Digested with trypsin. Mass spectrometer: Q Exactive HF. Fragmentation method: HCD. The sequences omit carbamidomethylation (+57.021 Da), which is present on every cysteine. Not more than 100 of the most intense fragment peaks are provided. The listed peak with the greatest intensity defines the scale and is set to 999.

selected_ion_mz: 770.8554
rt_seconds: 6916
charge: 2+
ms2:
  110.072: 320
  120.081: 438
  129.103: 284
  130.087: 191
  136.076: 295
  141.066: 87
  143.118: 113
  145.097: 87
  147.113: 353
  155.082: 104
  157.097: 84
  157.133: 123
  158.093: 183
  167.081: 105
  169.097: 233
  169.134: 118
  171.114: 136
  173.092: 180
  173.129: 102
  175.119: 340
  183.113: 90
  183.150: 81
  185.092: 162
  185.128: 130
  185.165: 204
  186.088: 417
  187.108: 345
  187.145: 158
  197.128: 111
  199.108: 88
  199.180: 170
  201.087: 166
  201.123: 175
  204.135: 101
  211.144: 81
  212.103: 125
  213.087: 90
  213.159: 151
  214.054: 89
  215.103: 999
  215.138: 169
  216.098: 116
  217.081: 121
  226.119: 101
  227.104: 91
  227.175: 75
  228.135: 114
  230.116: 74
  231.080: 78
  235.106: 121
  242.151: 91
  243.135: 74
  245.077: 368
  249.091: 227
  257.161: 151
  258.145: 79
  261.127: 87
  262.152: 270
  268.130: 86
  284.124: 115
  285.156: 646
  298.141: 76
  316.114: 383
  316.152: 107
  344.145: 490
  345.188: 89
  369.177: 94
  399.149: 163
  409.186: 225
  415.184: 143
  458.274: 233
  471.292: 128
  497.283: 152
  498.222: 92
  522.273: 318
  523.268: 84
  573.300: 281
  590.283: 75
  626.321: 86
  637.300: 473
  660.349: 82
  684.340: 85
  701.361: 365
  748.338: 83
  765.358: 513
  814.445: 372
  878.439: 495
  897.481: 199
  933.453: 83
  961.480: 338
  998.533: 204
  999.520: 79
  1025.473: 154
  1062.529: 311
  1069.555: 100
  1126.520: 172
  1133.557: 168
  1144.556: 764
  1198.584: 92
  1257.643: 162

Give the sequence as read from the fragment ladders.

Converting the precursor at m/z 770.8554 (2+) to neutral mass gives 1539.696 Da.

The y ions, taken from the C-terminus, build up from water plus a proton (19.018):
y1 175.119: +156.101 = R
y2 262.152: +87.033 = S
y3 409.186: +147.034 = M(+15.99)
y4 522.273: +113.087 = L/I
y5 637.300: +115.027 = D
y6 765.358: +128.058 = Q
y7 878.439: +113.081 = L/I
y8 1025.473: +147.034 = M(+15.99)
y9 1126.520: +101.047 = T
Step from the last y ion to MH+: 414.18 = a gap that this step does not resolve

Reading the b ions from the N-terminus, with a proton (1.007) as the start:
b2 215.103: +214.096 = a gap that fits D + V (order open)
b3 344.145: +129.042 = E
b4 415.184: +71.039 = A

Partial sequence: {214.096}EATM[Oxidation]LQDLM[Oxidation]SR. I and L are not distinguished.

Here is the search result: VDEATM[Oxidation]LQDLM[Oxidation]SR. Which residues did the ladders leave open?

VD weighs 214.095, for the gap of 214.096.
Total: 1539.691 Da calculated, 1539.696 Da from the precursor.

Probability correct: 99%
Annotation: 175.119: y1; 262.152: y2; 409.186: y3; 522.273: y4; 637.300: y5; 765.358: y6; 878.439: y7; 1025.473: y8; 1126.520: y9; 215.103: b2; 344.145: b3; 415.184: b4; 158.093: y1-NH3; 345.188: y3-CH4SO; 458.274: y4-CH4SO; 573.300: y5-CH4SO; 701.361: y6-CH4SO; 748.338: y6-NH3; 814.445: y7-CH4SO; 961.480: y8-CH4SO; 1062.529: y9-CH4SO; 1133.557: y10-CH4SO; 590.283: y10-H2O²⁺; 498.222: b5-H2O; 187.108: a2; 316.152: a3; 316.114: internal DEA
Likely also present: NAVLPNSWYPAGPR [z=2] - 186.088: b2; 285.156: b3; 497.283: y5; 660.349: y6; 1144.556: y10; 1257.643: y11